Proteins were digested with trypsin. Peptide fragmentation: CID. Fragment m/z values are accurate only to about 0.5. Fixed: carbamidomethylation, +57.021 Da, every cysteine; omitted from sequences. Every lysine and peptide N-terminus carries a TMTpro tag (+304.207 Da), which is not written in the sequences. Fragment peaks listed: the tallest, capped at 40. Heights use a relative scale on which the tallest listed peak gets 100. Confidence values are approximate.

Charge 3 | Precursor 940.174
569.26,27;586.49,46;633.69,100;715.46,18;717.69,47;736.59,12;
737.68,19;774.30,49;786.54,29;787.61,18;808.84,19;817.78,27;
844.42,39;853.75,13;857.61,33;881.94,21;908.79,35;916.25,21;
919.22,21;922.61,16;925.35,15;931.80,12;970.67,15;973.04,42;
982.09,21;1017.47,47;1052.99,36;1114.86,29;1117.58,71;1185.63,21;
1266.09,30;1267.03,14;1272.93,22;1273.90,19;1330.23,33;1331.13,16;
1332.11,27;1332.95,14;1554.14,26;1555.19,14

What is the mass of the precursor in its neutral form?
The expression (m/z − 1.00728) × 3 evaluates to 2817.500 Da.

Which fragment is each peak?
* 569.26 = b5++
* 586.49 = y5
* 633.69 = b6++
* 715.46 = y6
* 717.69 = b8++
* 737.68 = b1
* 774.30 = b9++
* 786.54 = y7
* 787.61 = y7 isotope
* 817.78 = b2-NH3 or b10++
* 844.42 = b11-H2O++
* 857.61 = y8
* 881.94 = b12++
* 916.25 = b13-H2O++
* 925.35 = b13++
* 970.67 = y9
* 973.04 = b14-H2O++
* 1017.47 = b15++
* 1052.99 = b16++
* 1114.86 = y11
* 1117.58 = b17++
* 1185.63 = y12
* 1266.09 = b20++ or b6
* 1272.93 = y13
* 1273.90 = y13 isotope
* 1554.14 = y16
* 1555.19 = y16 isotope

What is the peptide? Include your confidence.
KPCAAEPALSAGSLAAEPAENR (confidence 99%)

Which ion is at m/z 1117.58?
m/z 1117.58: b17++, the first 17 residues (KPCAAEPALSAGSLAAE), charge 2+.